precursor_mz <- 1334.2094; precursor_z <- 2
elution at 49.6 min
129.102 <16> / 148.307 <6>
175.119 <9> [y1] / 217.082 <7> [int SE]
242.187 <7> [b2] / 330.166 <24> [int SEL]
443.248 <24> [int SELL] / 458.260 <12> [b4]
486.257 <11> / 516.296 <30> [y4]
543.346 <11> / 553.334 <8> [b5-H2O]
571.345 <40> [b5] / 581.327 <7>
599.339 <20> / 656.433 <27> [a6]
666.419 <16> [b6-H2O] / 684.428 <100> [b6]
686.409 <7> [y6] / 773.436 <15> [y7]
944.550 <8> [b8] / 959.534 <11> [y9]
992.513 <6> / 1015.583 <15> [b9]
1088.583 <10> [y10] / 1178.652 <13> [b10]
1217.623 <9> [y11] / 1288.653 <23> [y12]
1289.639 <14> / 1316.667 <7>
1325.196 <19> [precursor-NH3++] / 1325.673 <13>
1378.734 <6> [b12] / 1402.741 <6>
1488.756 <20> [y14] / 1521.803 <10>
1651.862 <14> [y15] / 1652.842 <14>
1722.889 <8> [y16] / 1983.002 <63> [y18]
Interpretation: LKSELLPYAYSIAEESVSGLPMIR as its M+1 isotope
Reliability: 0.90
Competing matches: none in contention
Modifications: none
Elemental formula: C121H196N28O37S
Monoisotopic mass: 2665.4037 Da
Backbone bonds with an ion: 15 of 23

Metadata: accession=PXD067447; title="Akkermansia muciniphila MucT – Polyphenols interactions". Species of origin: Akkermansia muciniphila ATCC BAA-835. The sample: strain: MucT (ATCC BAA-835); material: cells; medium: basal medium; treatment: vehicle control; time: 21 h. Protein digestion was performed with trypsin. Fragmentation was carried out by HCD, with Orbitrap Exploris 480 as the instrument.